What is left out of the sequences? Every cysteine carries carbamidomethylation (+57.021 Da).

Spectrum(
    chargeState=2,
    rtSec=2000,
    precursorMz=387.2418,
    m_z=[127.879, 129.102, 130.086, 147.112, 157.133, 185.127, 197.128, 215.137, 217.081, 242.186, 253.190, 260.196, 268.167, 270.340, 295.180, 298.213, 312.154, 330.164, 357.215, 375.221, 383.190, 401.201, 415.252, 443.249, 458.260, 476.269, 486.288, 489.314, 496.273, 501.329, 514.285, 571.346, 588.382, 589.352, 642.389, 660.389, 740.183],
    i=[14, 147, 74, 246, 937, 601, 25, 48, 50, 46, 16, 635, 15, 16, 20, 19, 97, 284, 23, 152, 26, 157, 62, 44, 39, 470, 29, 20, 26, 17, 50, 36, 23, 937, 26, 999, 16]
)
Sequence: LAITDLK
Estimated confidence: confident, 99%
Not ruled out: none
PTMs: none
Chemical formula: C35H64N8O11
Theoretical neutral mass: 772.4695 Da
Intensity explained: 96%
Source protein: Ubiquitin carboxyl-terminal hydrolase 47 (CELE_T05H10.1, Q22240)
Position in protein: 1225-1231
Species: Caenorhabditis elegans
Observed mass: 772.469 Da
Residues whose order the peaks leave open: none
Annotation:
- y1-H2O, 129.102
- y1-NH3, 130.086
- y1, 147.112
- a2, 157.133
- b2, 185.127
- internal-IT-H2O, 197.128
- internal-IT, 215.137
- internal-TD, 217.081
- y2-H2O, 242.186
- y2, 260.196
- y5^2+, 295.180
- b3, 298.213
- internal-ITD-H2O, 312.154
- internal-ITD, 330.164
- y3-H2O, 357.215
- y3, 375.221
- internal-AITD, 401.201
- internal-ITDL, 443.249
- y4-H2O, 458.260
- y4, 476.269
- a5, 486.288
- b5-H2O, 496.273
- b5, 514.285
- y5-H2O, 571.346
- y5, 589.352
- y6, 660.389

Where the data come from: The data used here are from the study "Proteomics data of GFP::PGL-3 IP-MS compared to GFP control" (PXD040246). The sample was obtained from Caenorhabditis elegans. Recorded for this sample: material: embryos; treatment: heat stress (26 °C); extract: GFP-Trap immunoprecipitation. Digestion protease: trypsin. Instrument: Orbitrap Exploris 480, HCD.